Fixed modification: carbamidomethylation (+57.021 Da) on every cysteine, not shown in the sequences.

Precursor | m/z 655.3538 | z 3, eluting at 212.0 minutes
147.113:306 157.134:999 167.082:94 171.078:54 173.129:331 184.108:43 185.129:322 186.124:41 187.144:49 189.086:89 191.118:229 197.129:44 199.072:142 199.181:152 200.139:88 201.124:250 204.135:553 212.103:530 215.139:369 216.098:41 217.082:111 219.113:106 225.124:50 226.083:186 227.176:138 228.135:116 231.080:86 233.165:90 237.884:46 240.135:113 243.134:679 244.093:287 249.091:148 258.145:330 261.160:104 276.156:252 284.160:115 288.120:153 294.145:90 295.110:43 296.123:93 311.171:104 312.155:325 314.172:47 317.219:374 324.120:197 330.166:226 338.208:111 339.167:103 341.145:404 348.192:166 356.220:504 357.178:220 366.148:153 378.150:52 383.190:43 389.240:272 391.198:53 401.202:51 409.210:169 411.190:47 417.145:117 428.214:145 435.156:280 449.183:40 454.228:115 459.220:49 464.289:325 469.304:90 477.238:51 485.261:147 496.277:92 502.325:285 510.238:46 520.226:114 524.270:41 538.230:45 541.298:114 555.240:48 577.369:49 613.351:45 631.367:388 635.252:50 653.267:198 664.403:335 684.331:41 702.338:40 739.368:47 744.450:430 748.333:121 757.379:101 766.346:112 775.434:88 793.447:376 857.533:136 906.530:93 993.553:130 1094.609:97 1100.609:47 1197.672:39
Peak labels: 147.113 [y1], 157.134 [a2], 185.129 [b2], 186.124 [y2-H2O], 204.135 [y2], 312.155 [internal IDT-H2O], 314.172 [b3], 317.219 [y3], 330.166 [internal IDT], 339.167 [internal IEN-H2O], 348.192 [internal SLF], 357.178 [internal IEN], 411.190 [b4-NH3], 428.214 [b4], 464.289 [y4], 477.238 [internal ESLF], 524.270 [b5-NH3], 541.298 [b5], 577.369 [y5], 664.403 [y6], 739.368 [b7-H2O], 757.379 [b7], 775.434 [y7-H2O], 793.447 [y7], 906.530 [y8], 1094.609 [y10]
Putative peptide: AIENIDTLTSLESLFLGK
Probability correct: 99%
Lower-ranked matches: none
Formula: C88H146N20O30
Monoisotopic mass: 1963.0514 Da
Error: -6.0 ppm
Matched intensity: 33%
Bonds covered: 14 of 17
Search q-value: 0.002
Observed mass: 1963.040 Da
Stretches of unproven order: A1-I2, D6-T7, T9-S10

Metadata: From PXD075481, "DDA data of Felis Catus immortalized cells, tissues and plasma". The sample comes from Felis catus. Conditions of this sample: material: brain tissue; health: healthy. Digestion enzyme: trypsin. For these measurements the instrument was Q Exactive HF and fragmentation was done by HCD.